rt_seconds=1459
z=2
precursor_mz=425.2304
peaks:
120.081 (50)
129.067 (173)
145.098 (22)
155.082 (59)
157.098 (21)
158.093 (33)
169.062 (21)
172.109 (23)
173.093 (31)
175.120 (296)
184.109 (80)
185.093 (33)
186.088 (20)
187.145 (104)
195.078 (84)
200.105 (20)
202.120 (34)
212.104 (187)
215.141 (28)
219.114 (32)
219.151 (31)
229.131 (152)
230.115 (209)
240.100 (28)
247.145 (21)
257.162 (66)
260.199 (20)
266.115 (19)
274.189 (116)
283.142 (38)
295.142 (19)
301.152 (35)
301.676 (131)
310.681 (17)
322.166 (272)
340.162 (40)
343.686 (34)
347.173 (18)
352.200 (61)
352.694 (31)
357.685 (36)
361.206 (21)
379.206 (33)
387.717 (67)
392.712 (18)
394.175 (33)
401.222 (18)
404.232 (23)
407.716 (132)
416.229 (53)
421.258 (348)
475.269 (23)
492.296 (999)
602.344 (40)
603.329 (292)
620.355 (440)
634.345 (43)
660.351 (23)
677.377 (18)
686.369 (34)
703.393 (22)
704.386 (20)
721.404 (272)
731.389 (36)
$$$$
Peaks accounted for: y1 +R at 175.120 | y2 +V at 274.189 | y3 +F at 421.258 | y4 +A at 492.296 | y5 +Q at 620.355 | y5^2 at 310.681 | y6 +T at 721.404 | y6^2 at 361.206 | b2 +GA at 129.067 | b3 +T at 230.115 | y1-NH3 at 158.093 | y2-NH3 at 257.162 | y3-NH3 at 404.232 | y4-NH3 at 475.269 | y5-NH3 at 603.329 | y6-H2O at 703.393 | y6-H2O^2 at 352.200 | y6-NH3^2 at 352.694 | y7-H2O^2 at 387.717 | b3-H2O at 212.104 | b4-H2O at 340.162 | a3 at 202.120 | prec-H2O^2 at 416.229 | internal AT-CO at 145.098 | internal AT-H2O at 155.082 | internal QA-CO at 172.109 | internal AT at 173.093 | internal QA at 200.105 | internal AF at 219.114 | internal FV-CO at 219.151 | internal FV at 247.145 | internal ATQ-H2O at 283.142 | internal ATQ at 301.152 | internal QAF at 347.173 | F immonium at 120.081
Best match: GATQAFVR
Estimated probability: 0.99
Lower-ranked matches: none
Elemental formula: C37H60N12O11; Theoretical neutral mass: 848.4505 Da; Mass error: -4.9 ppm; Intensity explained: 73%; Bonds covered: 6 of 7; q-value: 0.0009; From protein: Kinesin-like protein KIF20B isoform X1 (LOC113499871, A0A7E5W7P1); Protein positions: 284-291; Observed mass: 848.446 Da

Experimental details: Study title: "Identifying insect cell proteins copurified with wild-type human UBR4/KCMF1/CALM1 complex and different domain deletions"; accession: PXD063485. Organism: Trichoplusia ni. Conditions of this sample: strain: High Five cells; material: purified recombinant human UBR4/KCMF1/CALM1 complex with copurified insect proteins; extract: HisTrap affinity and size-exclusion purification. Enzyme: trypsin. The mass spectrometer used was Orbitrap Exploris 480, with HCD as the fragmentation method.